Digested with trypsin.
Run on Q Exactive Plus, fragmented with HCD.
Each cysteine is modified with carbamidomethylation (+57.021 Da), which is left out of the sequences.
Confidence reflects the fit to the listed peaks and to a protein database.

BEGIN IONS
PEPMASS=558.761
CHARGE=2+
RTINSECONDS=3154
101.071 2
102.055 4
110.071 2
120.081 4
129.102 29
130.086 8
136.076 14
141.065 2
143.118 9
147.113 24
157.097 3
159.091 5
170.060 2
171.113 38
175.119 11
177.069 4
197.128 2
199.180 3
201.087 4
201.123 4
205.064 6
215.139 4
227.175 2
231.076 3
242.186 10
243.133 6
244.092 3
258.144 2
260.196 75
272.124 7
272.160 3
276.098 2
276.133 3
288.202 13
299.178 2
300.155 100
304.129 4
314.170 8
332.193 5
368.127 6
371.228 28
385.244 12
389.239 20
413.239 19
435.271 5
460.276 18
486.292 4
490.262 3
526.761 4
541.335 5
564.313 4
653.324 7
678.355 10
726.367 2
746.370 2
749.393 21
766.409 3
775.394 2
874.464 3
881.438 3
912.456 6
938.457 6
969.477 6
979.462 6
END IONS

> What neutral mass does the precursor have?
1115.507 Da; that is (m/z − 1.00728) times 2.

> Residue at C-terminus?
R (arginine).

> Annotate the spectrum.
175.119 y1, 288.202 y2, 435.271 y3, 564.313 y4, 678.355 y5, 749.393 y6, 912.456 y7, 969.477 y8, 205.064 b2, 368.127 b3, 141.065 b2-CH4SO, 304.129 b3-CH4SO, 177.069 a2, 526.761 precursor-CH4SO^2+, 102.055 E immonium, 120.081 F immonium, 136.076 Y immonium

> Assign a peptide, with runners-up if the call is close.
{"M[+15.9949]GYANEFLR": "secure, 99%"}